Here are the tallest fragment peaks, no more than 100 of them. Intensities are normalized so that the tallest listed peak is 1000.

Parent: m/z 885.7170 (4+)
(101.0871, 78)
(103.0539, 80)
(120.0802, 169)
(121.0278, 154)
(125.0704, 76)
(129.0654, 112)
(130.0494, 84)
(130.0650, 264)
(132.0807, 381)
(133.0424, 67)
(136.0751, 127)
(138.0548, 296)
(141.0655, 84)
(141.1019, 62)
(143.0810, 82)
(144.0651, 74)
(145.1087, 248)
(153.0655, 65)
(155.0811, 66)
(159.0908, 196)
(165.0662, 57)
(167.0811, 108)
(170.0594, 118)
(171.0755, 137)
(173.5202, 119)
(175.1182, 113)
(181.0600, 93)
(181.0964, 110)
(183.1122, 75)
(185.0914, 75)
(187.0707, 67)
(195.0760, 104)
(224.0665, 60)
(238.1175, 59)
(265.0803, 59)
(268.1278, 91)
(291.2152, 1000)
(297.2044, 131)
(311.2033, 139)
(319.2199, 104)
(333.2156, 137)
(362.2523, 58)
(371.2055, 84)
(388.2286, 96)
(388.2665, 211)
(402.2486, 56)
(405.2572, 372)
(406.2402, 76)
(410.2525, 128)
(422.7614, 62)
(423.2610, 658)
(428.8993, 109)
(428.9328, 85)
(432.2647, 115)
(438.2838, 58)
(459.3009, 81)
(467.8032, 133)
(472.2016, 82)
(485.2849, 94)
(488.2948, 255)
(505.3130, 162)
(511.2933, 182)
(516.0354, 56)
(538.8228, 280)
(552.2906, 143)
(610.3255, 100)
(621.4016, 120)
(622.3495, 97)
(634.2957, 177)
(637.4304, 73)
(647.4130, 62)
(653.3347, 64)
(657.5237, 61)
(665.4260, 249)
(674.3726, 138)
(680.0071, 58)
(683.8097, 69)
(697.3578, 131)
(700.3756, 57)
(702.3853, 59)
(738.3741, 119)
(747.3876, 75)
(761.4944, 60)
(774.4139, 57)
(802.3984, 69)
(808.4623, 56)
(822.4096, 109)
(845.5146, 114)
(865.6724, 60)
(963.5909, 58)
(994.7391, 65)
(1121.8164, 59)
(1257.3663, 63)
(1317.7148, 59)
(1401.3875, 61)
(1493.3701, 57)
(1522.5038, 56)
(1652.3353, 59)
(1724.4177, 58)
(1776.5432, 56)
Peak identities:
291.22,y1
406.24,y2
505.31,y3
511.29,y6^2+
697.36,y10^2+
665.43,b3
333.22,b3^2+
432.26,b5^2+
538.82,b7^2+
774.41,b12^2+
388.23,y2-H2O
653.33,y9-NH3^2+
738.37,y11-NH3^2+
802.40,y12-NH3^2+
647.41,b3-H2O
845.51,b5-H2O
423.26,b5-H2O^2+
622.35,b9-NH3^2+
637.43,a3
472.20,int PSTGE
120.08,imm F
133.04,imm C(cam)
145.11,intact tag
Matches: {"[+144.1021]-K[+144.1021]TFPTVNPSTGEVIC[+57.0215]QVAEGDK[+144.1021]EDVDK[+144.1021]": "good, 90%"}
Modifications: an iTRAQ 4-plex tag on the N-terminus, an iTRAQ 4-plex tag on K1, carbamidomethylation on C15, an iTRAQ 4-plex tag on K22 and an iTRAQ 4-plex tag on K27
Elemental formula: C142[13C]12H251N37[15N]4O51S
Intensity explained: 35%
Backbone bonds with an ion: 9 of 26
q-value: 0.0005
Protein: Aldehyde dehydrogenase, mitochondrial (ALDH2, P05091)
Protein positions: 52-78
Taxon: Homo sapiens
Observed mass: 3538.839 Da

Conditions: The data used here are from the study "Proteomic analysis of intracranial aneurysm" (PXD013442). The sample comes from Homo sapiens. Sample conditions: material: brain vessel tissue; groups in itraq mix: control and three intracranial aneurysm subgroups (pooled). Digestion: trypsin. Fragmentation by HCD; spectra measured on LTQ Orbitrap.